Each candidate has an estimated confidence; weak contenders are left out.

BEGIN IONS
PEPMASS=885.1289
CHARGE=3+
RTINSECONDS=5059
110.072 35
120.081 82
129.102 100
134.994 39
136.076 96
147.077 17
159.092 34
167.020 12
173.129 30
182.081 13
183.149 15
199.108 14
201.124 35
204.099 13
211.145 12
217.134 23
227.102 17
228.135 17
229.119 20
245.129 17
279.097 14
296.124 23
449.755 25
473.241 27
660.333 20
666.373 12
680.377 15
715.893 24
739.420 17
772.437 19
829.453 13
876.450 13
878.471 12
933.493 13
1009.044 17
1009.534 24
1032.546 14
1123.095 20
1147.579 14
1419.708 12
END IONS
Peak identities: Imm-Y = 136.076; Imm-F = 120.081; int(DPFI) = 473.241; b14++ = 715.893; y2 = 296.124; b21++ = 1123.095; b15++ = 772.437; b19++ = 1009.044; b13++ = 680.377; b10 = 1032.546; b11 = 1147.579; y2-NH3 = 279.097; y1 = 182.081; b16++ = 829.453; b9 = 933.493; b17-NH3++ = 878.471
Proposed sequence: TRAAFNSGKVDIVAINDPFIDLNY
Confidence: very likely, 90%
Intensity explained: 42% | Backbone bonds with an ion: 11 of 23 | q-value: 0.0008 | From protein: Glyceraldehyde-3-phosphate dehydrogenase (GAPDH, P04406) | Taxon: Homo sapiens | Observed mass: 2652.365 Da | Residues the ladder does not order: T1-K9, I12-V13, D17-F19, I20-D21

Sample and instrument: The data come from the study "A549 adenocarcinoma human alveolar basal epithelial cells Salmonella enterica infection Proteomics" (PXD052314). Species listed for the study: Escherichia coli and Homo sapiens. Conditions of this sample: strain: A549; material: cells. Enzyme: none (no digestion step). Precursors were fragmented using HCD; instrument: Orbitrap Exploris 480.